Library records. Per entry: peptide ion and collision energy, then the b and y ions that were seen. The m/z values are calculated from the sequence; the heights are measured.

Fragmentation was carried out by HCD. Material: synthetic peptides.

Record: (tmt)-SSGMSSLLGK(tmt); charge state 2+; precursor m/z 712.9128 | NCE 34
317.202,51% b1
376.276,59% y1
404.234,25% b2
433.297,100% y2
461.256,23% b3
546.381,62% y3
592.296,33% b4
659.465,24% y4
679.328,26% b5
746.497,26% y5
766.360,43% b6
833.529,32% y6
879.444,45% b7
964.570,12% y7
992.528,41% b8
1021.591,14% y8
1049.550,13% b9
1108.623,18% y9

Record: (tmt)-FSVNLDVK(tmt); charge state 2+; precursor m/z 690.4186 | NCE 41
376.276,57% y1
377.239,49% b1
464.271,64% b2
475.344,100% y2
563.339,28% b3
590.371,26% y3
677.382,48% b4
703.455,15% y4
790.466,15% b5
817.498,23% y5
905.493,74% b6
916.567,8% y6
1003.599,16% y7
1004.561,14% b7

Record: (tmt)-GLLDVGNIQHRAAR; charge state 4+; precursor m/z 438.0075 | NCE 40
175.119,56% y1
246.156,4% y2
287.192,44% b1
305.680,9% y5++
317.193,14% y3
369.710,7% y6++
400.276,97% b2
426.252,7% y7++
483.273,12% y8++
511.784,56% y9++
513.360,28% b3
561.318,16% y10++
618.831,8% y11++
628.387,100% b4
738.412,3% y6

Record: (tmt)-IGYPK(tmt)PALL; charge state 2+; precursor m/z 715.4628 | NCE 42
245.186,11% y2
316.223,1% y3
343.254,70% b1
400.276,98% b2
413.276,25% y4
509.328,68% b5++
557.855,7% b6++
563.339,100% b3
593.373,47% b7++
649.915,12% b8++
660.392,5% b4
770.534,9% y5
867.586,45% y6
1017.650,3% b5
1030.650,6% y7
1087.671,13% y8
1114.703,3% b6

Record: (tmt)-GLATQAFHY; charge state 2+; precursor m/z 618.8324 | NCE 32
287.192,3% b1
319.140,56% y2
400.276,7% b2
466.208,6% y3
471.313,12% b3
528.295,13% b8++
572.361,16% b4
700.419,49% b5
771.456,100% b6
837.389,2% y7
918.525,91% b7

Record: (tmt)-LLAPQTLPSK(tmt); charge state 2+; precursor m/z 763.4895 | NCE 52
343.254,100% b1
376.276,14% y1
456.338,35% b2
463.308,7% y2
527.375,14% b3
560.361,16% y3
673.445,2% y4
752.487,1% b5

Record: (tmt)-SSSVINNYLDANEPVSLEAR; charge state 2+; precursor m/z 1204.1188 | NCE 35
175.119,45% y1
246.156,30% y2
317.202,20% b1
404.234,20% b2
488.283,10% y4
491.266,55% b3
575.315,15% y5
590.335,65% b4
703.419,50% b5
771.436,70% y7
817.462,30% b6
900.479,15% y8
931.505,30% b7
1014.521,20% y9
1085.559,100% y10
1094.568,25% b8
1200.585,25% y11
1313.670,15% y12
1322.679,35% b10
1393.716,10% b11
1476.733,15% y13
1507.759,10% b12
1590.776,10% y14
1636.802,15% b13
1704.819,20% y15
1817.903,20% y16

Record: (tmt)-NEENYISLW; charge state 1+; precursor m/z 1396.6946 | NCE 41
344.213,45% b1
473.256,50% b2
602.298,69% b3
716.341,100% b4
879.405,20% b5
992.489,3% b6
1079.521,3% b7

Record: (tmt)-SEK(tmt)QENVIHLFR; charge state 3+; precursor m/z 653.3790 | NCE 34
175.119,55% y1
286.669,4% y4++
317.202,8% b1
322.187,12% y2
402.255,9% b3++
435.271,13% y3
446.245,14% b2
466.284,15% b4++
530.806,25% b5++
572.330,21% y4
578.317,2% y9++
587.827,100% b6++
637.361,78% b7++
685.414,19% y5
693.903,54% b8++
756.946,6% y10++
762.433,14% b9++
784.483,7% y6
821.467,5% y11++
892.509,15% b11++
898.526,18% y7
1027.568,11% y8
1155.627,9% y9
1174.647,7% b6
1273.715,7% b7
1386.799,6% b8